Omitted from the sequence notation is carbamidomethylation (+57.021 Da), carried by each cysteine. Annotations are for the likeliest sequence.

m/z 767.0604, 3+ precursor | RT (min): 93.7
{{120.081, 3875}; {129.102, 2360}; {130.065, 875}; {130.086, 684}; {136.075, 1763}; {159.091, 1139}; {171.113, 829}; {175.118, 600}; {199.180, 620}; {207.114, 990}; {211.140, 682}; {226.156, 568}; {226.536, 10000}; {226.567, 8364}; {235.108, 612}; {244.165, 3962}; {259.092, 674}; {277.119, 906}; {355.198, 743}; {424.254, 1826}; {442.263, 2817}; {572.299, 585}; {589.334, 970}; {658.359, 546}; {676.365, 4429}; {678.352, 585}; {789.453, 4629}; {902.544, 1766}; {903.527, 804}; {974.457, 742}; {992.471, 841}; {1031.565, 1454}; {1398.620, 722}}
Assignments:
ion	m/z
y2	244.165
y4	442.263
y5	589.334
y6	676.365
y7	789.453
y8	902.544
y9	1031.565
b8	992.471
y1-H2O	129.102
y1-NH3	130.086
y2-H2O	226.156
y4-H2O	424.254
y5-NH3	572.299
y6-H2O	658.359
b2-NH3	211.140
b8-H2O	974.457
internal YA-CO	207.114
internal YA	235.108
internal EE	259.092
internal FE	277.119
imm. F	120.081
imm. Y	136.075
imm. W	159.091
Ranked matches:
* VKEWYAQSFEELISFPTPK (prob. 90%)
Elemental formula: C110H159N23O31
Precursor mass error: +0.9 ppm
Intensity explained: 62%
Measured neutral mass: 2298.159 Da
Order taken from the database: V1-S8, F9-E10, P16-T17, P18-K19

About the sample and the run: Organism(s): Fomitopsis pinicola. Digestion enzyme: trypsin. The data come from Orbitrap Exploris 480.